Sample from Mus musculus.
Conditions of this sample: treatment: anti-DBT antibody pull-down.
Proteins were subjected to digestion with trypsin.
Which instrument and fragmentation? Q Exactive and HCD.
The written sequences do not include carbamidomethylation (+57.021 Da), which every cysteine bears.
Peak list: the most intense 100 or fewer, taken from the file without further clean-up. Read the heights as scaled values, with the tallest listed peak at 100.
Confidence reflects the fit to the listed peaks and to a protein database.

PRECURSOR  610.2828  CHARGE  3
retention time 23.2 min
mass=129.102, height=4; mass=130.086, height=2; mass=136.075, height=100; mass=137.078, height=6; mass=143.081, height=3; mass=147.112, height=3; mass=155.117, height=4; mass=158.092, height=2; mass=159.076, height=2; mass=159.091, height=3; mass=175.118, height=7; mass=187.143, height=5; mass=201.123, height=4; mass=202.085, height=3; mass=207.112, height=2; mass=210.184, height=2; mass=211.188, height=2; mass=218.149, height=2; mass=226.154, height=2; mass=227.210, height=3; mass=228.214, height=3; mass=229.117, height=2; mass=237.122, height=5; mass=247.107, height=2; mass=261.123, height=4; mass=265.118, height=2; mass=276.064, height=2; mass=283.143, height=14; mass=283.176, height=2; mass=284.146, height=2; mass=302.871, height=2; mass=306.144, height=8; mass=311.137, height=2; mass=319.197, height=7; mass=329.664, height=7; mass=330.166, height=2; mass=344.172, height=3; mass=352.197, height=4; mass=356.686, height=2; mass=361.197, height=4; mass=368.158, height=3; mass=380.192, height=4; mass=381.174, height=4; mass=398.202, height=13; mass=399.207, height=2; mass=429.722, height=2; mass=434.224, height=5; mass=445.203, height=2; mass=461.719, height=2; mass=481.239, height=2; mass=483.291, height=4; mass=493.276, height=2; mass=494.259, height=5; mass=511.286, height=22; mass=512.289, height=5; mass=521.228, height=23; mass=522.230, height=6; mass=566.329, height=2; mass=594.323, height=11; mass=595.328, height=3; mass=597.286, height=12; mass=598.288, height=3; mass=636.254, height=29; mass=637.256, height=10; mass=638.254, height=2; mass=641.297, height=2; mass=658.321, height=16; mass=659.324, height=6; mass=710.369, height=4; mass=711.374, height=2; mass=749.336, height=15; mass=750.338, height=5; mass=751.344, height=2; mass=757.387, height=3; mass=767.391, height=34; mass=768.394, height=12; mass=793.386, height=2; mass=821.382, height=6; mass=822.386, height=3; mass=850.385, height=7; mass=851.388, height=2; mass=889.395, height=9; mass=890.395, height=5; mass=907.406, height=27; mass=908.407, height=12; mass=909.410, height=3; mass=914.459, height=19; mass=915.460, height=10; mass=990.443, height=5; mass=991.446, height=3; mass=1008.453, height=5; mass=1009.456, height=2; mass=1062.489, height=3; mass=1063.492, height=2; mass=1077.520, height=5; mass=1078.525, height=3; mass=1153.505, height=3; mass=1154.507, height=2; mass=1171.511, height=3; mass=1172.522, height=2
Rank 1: [+26.0157]-KGADIM[+15.9949]YTGTLDCWR
P(correct): 90%
Other candidates: none
Modified residues: an acetaldehyde adduct on the N-terminus and oxidation on M6 | Theoretical neutral mass: 1827.8284 Da | Explained intensity: 71% | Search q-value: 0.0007 | Protein's organism: Mus musculus | Observed mass: 1827.827 Da | Order taken from the database: G2-A3
Fragment assignments: 136.075 Y immonium, 137.078 Y immonium M+1, 155.117 b1+, 158.092 y1-NH3+, 159.076 int TG, 159.091 W immonium, 175.118 y1+, 201.123 int DI-CO, 229.117 int DI, 237.122 int YT-CO, 247.107 int YT-H2O, 265.118 int YT, 276.064 int DC, 283.176 b3+, 329.664 b6++, 330.166 int TLD, 344.172 y2-NH3+, 361.197 y2+, 380.192 b4-H2O+, 381.174 b4-NH3+, 398.202 b4+, 399.207 b4+ M+1, 445.203 y7-H2O++, 461.719 b8++, 483.291 a5+, 493.276 b5-H2O+, 494.259 b5-NH3+, 511.286 b5+, 512.289 b5+ M+1, 521.228 y3+, 522.230 y3+ M+1, 594.323 b6-CH4SO+, 595.328 b6-CH4SO+ M+1, 636.254 y4+, 637.256 y4+ M+1, 638.254 y4+ M+2, 641.297 b6-NH3+, 658.321 b6+, 659.324 b6+ M+1, 749.336 y5+, 750.338 y5+ M+1, 751.344 y5+ M+2, 757.387 b7-CH4SO+, 793.386 a7+, 821.382 b7+, 822.386 b7+ M+1, 850.385 y6+, 851.388 y6+ M+1, 889.395 y7-H2O+, 890.395 y7-H2O+ M+1, 907.406 y7+, 908.407 y7+ M+1, 909.410 y7+ M+2, 915.460 b9-CH4SO+, 990.443 y8-H2O+, 991.446 y8-H2O+ M+1, 1008.453 y8+, 1009.456 y8+ M+1, 1062.489 b10-H2O+, 1063.492 b10-H2O+ M+1, 1153.505 y9-H2O+, 1154.507 y9-H2O+ M+1, 1171.511 y9+, 1172.522 y9+ M+1